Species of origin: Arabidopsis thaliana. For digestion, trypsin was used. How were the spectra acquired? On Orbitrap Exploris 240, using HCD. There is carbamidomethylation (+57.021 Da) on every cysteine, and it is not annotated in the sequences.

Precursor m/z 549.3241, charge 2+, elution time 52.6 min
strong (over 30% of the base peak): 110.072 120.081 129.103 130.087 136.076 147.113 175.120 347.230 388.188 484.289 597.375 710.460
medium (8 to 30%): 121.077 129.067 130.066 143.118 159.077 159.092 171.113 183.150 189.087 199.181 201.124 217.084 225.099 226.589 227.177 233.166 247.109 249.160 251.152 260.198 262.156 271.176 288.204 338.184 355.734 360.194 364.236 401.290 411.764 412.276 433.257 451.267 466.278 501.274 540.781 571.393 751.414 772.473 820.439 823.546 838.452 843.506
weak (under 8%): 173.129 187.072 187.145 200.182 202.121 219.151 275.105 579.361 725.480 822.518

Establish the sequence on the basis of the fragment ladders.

The 2+ precursor ion, m/z 549.3241, has neutral mass 1096.634 Da.

y series read C-terminus first; origin at water plus a proton (19.018):
y1 147.113: +128.095 = K
y2 260.198: +113.085 = L/I
y3 347.230: +87.032 = S
y4 484.289: +137.059 = H
y5 597.375: +113.086 = L/I
y6 710.460: +113.085 = L/I
y7 823.546: +113.086 = L/I
From: last y ion; to: whole peptide (MH+); difference: 274.09 = a stretch of undetermined residues

b series | from N-terminus | start H+ (1.007):
b 275.105: +274.098 = a stretch of undetermined residues
b 388.188: +113.083 = L/I
b 501.274: +113.086 = L/I
b 751.414: +250.140 = maybe H + L/I; order not shown
b 838.452: +87.038 = S
Last b ion to whole peptide (MH+, less water): 241.18 = maybe K + L/I; order not shown

That gives <274.098>LLLHSLK; these steps do not settle the rest. L = Leu or Ile.

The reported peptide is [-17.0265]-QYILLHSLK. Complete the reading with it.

[-17.0265]-QY weighs 274.095, for the gap of 274.098.
The peptide's calculated mass is 1096.628 Da.

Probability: 0.99
Peak labels:
y5	597.375
y6	710.460
imm(Y)	136.076
y1	147.113
y1-H2O	129.103
y4	484.289
b3	388.188
imm(H)	110.072
y3	347.230
y1-NH3	130.087
a2	247.109
IL-CO internal	199.181
HS internal	225.099
a3	360.194
b4	501.274
LHS internal	338.184
IL internal	227.177
y7	823.546
y6++	355.734
LLHS internal	451.267
b7	838.452
y7++	412.276
LH internal	251.152
SL internal	201.124
b6	751.414
LLH internal	364.236
b7-H2O	820.439
y4-H2O	466.278
y2	260.198
y5-H2O	579.361
b2	275.105
SL-CO internal	173.129